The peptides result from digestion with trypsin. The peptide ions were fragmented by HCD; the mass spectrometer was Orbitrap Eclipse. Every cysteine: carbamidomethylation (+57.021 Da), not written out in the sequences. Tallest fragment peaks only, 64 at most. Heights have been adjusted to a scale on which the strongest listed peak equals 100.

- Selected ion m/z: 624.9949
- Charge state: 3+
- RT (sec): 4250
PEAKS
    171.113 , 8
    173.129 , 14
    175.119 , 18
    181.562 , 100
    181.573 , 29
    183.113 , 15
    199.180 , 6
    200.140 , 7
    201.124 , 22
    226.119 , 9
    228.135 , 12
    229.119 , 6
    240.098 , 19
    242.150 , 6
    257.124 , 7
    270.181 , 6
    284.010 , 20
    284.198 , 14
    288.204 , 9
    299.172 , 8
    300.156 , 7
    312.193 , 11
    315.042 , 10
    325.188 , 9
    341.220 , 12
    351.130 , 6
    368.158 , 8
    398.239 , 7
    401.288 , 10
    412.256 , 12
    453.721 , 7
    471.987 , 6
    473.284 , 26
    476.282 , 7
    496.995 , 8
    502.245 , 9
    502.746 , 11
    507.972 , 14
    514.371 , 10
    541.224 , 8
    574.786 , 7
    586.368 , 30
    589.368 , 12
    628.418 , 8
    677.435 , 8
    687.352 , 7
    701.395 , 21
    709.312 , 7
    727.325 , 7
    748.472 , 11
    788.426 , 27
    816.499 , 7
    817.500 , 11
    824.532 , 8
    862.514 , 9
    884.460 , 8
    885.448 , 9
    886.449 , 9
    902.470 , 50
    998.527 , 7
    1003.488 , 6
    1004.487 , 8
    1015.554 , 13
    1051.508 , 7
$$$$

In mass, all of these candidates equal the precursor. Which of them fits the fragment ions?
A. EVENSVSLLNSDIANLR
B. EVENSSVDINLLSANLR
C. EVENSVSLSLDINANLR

Pick A, EVENSVSLLNSDIANLR. b and y ions matched: 9 for A, 5 for B and 6 for C.

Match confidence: 0.99
Labelled peaks: 175.12 (y1) | 201.12 (a2) | 229.12 (b2) | 288.20 (y2) | 299.17 (internal IAN) | 300.16 (internal DIA) | 341.22 (internal LLN) | 412.26 (internal IANL) | 473.28 (y4) | 541.22 (b5-H2O) | 586.37 (y5) | 701.40 (y6) | 727.33 (b7-H2O) | 788.43 (y7) | 884.46 (y8-H2O) | 885.45 (y8-NH3) | 886.45 (y8-NH3 isotope) | 902.47 (y8) | 998.53 (y9-NH3) | 1015.55 (y9)